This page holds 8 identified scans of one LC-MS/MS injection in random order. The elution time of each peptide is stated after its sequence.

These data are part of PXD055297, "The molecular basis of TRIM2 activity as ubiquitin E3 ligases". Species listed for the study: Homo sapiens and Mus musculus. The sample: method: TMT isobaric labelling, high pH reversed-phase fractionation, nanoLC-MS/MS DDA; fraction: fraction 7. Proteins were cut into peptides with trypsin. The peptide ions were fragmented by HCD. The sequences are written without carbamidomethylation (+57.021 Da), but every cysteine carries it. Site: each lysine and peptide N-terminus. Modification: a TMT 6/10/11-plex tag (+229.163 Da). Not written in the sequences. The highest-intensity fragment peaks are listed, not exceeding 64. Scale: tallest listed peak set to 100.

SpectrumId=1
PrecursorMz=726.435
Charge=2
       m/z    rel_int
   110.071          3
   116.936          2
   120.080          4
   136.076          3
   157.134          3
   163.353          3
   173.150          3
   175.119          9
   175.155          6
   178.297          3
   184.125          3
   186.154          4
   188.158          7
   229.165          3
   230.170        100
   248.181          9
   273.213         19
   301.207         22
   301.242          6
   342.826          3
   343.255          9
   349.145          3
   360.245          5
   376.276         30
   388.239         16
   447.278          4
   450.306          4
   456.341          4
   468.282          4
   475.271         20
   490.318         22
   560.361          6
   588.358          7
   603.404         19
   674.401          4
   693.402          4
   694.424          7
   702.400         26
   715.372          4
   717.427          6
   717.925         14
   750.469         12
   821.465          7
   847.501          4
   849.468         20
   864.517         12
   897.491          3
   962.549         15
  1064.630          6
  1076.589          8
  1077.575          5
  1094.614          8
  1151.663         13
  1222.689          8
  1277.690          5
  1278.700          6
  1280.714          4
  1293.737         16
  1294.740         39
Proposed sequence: ASSLNFLNK
ID confidence: confident, 99%
Matched peaks:
y1	376.28
y2	490.32
y3	603.40
y4	750.47
y5	864.52
y7	1064.63
y8	1151.66
b1	301.21
b2	388.24
b3	475.27
b4	588.36
b5	702.40
b6	849.47
b7	962.55
b8	1076.59
a1	273.21
a2	360.25
a3	447.28
a4	560.36
a5	674.40
p-H2O^2+	717.43
p-NH3^2+	717.93
immonium F	120.08
tag ion	230.17
Recorded at 69.0 min

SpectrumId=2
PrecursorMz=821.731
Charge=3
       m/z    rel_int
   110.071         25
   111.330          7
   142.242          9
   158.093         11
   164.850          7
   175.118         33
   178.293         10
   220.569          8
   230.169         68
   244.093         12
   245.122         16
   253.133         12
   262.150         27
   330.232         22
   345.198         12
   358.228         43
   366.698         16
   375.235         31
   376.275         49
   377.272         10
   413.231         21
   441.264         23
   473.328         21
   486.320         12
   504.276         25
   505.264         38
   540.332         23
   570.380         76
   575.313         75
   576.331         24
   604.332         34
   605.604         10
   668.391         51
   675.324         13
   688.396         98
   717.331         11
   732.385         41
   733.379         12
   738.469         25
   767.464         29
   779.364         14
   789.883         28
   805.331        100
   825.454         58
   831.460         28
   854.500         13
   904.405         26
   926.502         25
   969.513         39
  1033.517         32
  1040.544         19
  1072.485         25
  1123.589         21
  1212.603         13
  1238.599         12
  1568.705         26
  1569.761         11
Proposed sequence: QM(+15.99)VQVSDQDM(+15.99)NTHLAEISR
ID confidence: confident, 99%
Matched peaks:
y1	175.12
y2	262.15
y3	375.24
y4	504.28
y5	575.31
y6	688.40
y7	825.45
y7^2+	413.23
y8	926.50
y9	1040.54
b1	358.23
b2	505.26
b3	604.33
b4	732.39
b5	831.46
b7	1033.52
y1-NH3	158.09
y2-NH3	245.12
b2-CH4SO	441.26
b3-CH4SO	540.33
b4-CH4SO	668.39
b5-CH4SO	767.46
b7-CH4SO	969.51
b9-CH4SO	1212.60
a1	330.23
a3	576.33
int DQ	244.09
immonium H	110.07
tag ion	230.17
Recorded at 38.7 min

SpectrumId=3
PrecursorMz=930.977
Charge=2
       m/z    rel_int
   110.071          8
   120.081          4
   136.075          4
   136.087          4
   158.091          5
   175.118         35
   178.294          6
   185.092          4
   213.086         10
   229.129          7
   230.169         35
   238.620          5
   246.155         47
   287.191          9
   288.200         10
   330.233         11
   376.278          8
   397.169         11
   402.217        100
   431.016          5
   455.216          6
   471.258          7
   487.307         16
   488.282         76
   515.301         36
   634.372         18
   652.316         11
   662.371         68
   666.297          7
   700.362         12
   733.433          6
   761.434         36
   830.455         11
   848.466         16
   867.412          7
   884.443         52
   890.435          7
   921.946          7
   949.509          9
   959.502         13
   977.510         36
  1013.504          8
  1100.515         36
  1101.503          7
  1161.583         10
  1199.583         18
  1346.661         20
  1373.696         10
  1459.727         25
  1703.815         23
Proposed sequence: GDIFVSEPSPDLEAR
ID confidence: confident, 99%
Matched peaks:
y1	175.12
y2	246.16
y4	488.28
y6	700.36
y8	884.44
y9	1013.50
y10	1100.52
y11	1199.58
y12	1346.66
y13	1459.73
b1	287.19
b2	402.22
b3	515.30
b4	662.37
b5	761.43
b6	848.47
b7	977.51
b9	1161.58
b11	1373.70
y1-NH3	158.09
y2-NH3	229.13
y4-NH3	471.26
y8-NH3	867.41
b6-H2O	830.46
b7-H2O	959.50
a3	487.31
a4	634.37
int PS	185.09
int PD	213.09
int PSPD	397.17
immonium F	120.08
tag ion	230.17
Recorded at 65.9 min

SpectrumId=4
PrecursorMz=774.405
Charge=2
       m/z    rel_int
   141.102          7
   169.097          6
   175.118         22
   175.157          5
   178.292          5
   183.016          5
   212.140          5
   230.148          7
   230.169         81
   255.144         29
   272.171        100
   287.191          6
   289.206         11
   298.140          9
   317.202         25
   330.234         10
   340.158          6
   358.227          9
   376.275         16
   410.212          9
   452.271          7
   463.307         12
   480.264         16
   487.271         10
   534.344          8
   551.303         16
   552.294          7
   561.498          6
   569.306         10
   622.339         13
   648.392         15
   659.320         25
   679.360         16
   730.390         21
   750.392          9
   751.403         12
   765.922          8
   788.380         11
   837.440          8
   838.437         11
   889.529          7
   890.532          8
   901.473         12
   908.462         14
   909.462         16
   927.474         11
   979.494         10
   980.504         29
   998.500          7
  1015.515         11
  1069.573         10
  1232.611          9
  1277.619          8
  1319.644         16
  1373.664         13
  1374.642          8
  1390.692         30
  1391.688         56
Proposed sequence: SYAAGASAAPAEPR
ID confidence: confident, 99%
Matched peaks:
y1	175.12
y2	272.17
y5	569.31
b1	317.20
b2	480.26
b3	551.30
b4	622.34
b5	679.36
b6	750.39
b7	837.44
b8	908.46
b9	979.49
b13	1373.66
y2-NH3	255.14
a1	289.21
a2	452.27
int PAE	298.14
tag ion	230.17
Recorded at 27.8 min

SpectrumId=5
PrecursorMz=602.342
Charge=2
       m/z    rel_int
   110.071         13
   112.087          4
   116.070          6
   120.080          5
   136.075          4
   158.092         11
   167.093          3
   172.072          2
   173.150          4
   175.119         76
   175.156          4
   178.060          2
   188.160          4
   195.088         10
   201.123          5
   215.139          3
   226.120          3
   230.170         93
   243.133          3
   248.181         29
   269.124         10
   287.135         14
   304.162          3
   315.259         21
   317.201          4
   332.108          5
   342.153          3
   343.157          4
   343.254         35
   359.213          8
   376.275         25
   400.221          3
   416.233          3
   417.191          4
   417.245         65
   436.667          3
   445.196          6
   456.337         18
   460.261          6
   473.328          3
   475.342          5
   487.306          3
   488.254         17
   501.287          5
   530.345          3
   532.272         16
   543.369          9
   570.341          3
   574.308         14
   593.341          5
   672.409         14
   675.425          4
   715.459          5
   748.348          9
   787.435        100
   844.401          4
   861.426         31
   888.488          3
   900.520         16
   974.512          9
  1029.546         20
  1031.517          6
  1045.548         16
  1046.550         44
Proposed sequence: ILSEDIER
ID confidence: confident, 99%
Matched peaks:
y1	175.12
y2	304.16
y3	417.25
y4	532.27
y6	748.35
y7	861.43
b1	343.25
b2	456.34
b3	543.37
b4	672.41
b5	787.44
b6	900.52
y1-NH3	158.09
y2-NH3	287.14
y3-NH3	400.22
y7-NH3	844.40
a1	315.26
p-H2O^2+	593.34
int LS	201.12
int IE-CO	215.14
int IE	243.13
int SED	332.11
immonium R-NH3	112.09
tag ion	230.17
Recorded at 52.4 min

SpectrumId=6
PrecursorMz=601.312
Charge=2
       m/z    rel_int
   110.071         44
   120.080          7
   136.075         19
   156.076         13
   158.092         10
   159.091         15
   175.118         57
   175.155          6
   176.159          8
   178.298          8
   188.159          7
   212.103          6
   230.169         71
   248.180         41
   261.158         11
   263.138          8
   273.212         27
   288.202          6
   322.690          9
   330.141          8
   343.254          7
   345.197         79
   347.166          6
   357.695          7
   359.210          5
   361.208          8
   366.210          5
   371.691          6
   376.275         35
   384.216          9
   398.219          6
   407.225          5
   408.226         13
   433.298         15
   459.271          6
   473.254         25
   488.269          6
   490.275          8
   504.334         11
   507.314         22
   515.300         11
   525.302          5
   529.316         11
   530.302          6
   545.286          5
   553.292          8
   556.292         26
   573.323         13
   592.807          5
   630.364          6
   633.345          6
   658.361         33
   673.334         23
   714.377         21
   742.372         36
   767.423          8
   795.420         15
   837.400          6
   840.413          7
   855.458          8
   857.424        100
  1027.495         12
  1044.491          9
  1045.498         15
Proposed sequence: DPNWIGDR
ID confidence: fairly confident, 90%
Matched peaks:
y1	175.12
y3	347.17
y7	857.42
b1	345.20
b3	556.29
b4	742.37
b5	855.46
b7	1027.50
y1-NH3	158.09
y3-NH3	330.14
a4	714.38
immonium W	159.09
tag ion	230.17
Recorded at 45.0 min

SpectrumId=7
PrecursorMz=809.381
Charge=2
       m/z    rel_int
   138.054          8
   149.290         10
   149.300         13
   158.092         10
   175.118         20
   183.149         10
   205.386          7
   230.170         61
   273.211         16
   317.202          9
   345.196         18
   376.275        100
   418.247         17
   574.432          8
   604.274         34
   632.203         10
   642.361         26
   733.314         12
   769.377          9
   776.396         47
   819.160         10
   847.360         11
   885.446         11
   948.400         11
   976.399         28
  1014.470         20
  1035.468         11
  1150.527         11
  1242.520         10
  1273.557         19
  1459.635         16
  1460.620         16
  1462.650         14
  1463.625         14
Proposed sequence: DSGDENEPIQER
ID confidence: confident, 99%
Matched peaks:
y1	175.12
y5	642.36
y7	885.45
y8	1014.47
y11	1273.56
b1	345.20
b4	604.27
b5	733.31
b6	847.36
b7	976.40
y1-NH3	158.09
a1	317.20
tag ion	230.17
Recorded at 22.2 min

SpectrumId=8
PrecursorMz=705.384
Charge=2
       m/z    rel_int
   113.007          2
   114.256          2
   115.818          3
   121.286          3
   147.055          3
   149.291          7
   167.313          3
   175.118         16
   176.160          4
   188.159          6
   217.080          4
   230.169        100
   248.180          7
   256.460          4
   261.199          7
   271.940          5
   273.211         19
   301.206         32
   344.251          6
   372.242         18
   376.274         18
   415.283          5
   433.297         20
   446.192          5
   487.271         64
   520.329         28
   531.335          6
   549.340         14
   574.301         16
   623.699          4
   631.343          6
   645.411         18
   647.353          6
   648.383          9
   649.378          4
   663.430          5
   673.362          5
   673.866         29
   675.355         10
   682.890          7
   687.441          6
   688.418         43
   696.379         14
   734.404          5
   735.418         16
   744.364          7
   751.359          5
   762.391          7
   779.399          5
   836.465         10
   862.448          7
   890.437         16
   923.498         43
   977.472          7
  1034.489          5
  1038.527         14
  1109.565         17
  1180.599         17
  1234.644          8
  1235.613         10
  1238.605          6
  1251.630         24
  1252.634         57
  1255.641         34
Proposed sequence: AADSTSQSGK
ID confidence: confident, 99%
Matched peaks:
y1	376.27
y2	433.30
y3	520.33
y4	648.38
y5	735.42
y6	836.47
y7	923.50
y8	1038.53
y9	1109.57
b1	301.21
b2	372.24
b3	487.27
b4	574.30
b5	675.36
b6	762.39
b7	890.44
b8	977.47
b9	1034.49
y2-H2O	415.28
b6-H2O	744.36
a1	273.21
a2	344.25
a5	647.35
a7	862.45
p-H2O^2+	696.38
tag ion	230.17
Recorded at 17.3 min